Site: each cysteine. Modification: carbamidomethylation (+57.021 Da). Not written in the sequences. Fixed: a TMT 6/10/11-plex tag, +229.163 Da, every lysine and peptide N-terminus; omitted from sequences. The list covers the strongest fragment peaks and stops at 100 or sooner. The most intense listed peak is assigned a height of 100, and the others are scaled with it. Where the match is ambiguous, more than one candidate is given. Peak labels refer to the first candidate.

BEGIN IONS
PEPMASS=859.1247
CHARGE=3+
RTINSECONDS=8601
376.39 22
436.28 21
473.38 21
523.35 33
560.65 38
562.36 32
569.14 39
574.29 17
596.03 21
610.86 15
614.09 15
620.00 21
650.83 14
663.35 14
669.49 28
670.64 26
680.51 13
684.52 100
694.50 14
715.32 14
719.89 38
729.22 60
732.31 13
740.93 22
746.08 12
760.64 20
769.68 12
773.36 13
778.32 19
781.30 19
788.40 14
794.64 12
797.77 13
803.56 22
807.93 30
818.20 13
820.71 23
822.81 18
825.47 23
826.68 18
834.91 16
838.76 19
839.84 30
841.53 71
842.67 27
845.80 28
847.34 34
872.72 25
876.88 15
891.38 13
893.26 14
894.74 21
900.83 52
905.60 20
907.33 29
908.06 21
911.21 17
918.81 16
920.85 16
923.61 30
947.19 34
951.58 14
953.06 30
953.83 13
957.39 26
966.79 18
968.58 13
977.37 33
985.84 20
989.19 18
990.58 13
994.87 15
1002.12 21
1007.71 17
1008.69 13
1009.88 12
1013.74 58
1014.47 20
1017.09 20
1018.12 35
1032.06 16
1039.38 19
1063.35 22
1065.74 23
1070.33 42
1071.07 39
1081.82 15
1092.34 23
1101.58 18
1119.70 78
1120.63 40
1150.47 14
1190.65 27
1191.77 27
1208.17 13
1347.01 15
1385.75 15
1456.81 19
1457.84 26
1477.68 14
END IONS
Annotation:
m/z 376.39: y1
m/z 523.35: y2
m/z 560.65: y7 2+ or b9-H2O 2+
m/z 569.14: b9 2+
m/z 620.00: b10 2+
m/z 669.49: y9 2+
m/z 684.52: b11-H2O 2+
m/z 719.89: y10 2+ or b12-H2O 2+
m/z 729.22: b12 2+
m/z 905.60: y5-H2O
m/z 923.61: y5
m/z 977.37: b16 2+
m/z 1018.12: b17-H2O 2+
m/z 1119.70: y7
m/z 1120.63: y7 isotope
m/z 1190.65: y8
m/z 1385.75: b11
m/z 1456.81: b12
Sequences that fit: {"SASNYSQLGTFAPVWDVFK": "probable, 90%"}
Modified residues: only the fixed ones | Theoretical neutral mass: 2574.3524 Da | Mass error: -0.1 ppm | Matched intensity: 28% | Cleavages seen: 8 of 18 | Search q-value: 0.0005 | Measured neutral mass: 2574.352 Da | Residues whose order the peaks leave open: S1-G9, P13-V14, W15-D16

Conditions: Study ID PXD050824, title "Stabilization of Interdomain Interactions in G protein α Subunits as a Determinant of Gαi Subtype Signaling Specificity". organism=Homo sapiens. Digestion of the proteins employed trypsin. Data were collected with CID fragmentation on Orbitrap Fusion. Fragment masses are of low resolution, good to about 0.5 m/z.